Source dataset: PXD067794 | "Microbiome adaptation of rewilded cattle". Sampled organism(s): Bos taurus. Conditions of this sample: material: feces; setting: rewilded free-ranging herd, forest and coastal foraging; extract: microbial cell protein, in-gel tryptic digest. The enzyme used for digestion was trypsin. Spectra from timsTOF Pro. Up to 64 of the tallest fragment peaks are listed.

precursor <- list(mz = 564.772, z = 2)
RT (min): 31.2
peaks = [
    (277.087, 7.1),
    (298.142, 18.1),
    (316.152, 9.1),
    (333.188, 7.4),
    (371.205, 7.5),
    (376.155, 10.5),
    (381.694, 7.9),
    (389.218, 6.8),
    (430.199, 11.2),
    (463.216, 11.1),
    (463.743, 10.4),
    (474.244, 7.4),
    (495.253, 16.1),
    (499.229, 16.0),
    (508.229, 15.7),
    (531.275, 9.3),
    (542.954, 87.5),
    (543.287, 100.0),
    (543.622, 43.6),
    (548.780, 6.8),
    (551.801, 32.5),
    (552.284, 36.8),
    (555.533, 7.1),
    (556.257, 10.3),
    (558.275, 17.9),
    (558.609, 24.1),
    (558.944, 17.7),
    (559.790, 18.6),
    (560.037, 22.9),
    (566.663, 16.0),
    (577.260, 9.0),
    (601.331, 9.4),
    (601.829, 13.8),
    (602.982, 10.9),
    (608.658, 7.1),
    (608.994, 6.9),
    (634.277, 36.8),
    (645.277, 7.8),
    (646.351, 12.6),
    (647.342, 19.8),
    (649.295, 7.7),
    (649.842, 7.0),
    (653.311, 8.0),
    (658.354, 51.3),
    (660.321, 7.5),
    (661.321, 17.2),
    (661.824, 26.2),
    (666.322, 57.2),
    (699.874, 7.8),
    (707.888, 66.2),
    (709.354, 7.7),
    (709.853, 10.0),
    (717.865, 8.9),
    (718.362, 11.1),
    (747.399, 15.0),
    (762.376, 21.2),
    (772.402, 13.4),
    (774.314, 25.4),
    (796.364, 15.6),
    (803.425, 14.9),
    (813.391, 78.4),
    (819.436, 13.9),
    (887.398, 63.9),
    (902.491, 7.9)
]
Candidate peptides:
  DSLFNYQKN [confident, 99%]
Theoretical neutral mass: 1127.5247 Da; Intensity explained: 21%; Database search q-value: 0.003; Protein: Fibrinogen alpha chain (FGA, P02672); Neutral mass: 1127.529 Da; Cleavage: one end was not made by the enzyme; Order taken from the database: D1-S2, Q7-N9
Peak identities: [(389.218, "y(3)"), (552.284, "y(4)"), (666.322, "y(5)"), (813.391, "y(6)"), (463.743, "y(7)²⁺"), (316.152, "b(3)"), (463.216, "b(4)"), (577.260, "b(5)"), (371.205, "y(3)-H2O"), (649.295, "y(5)-NH3"), (796.364, "y(6)-NH3"), (298.142, "b(3)-H2O"), (556.257, "precursor-NH3²⁺")]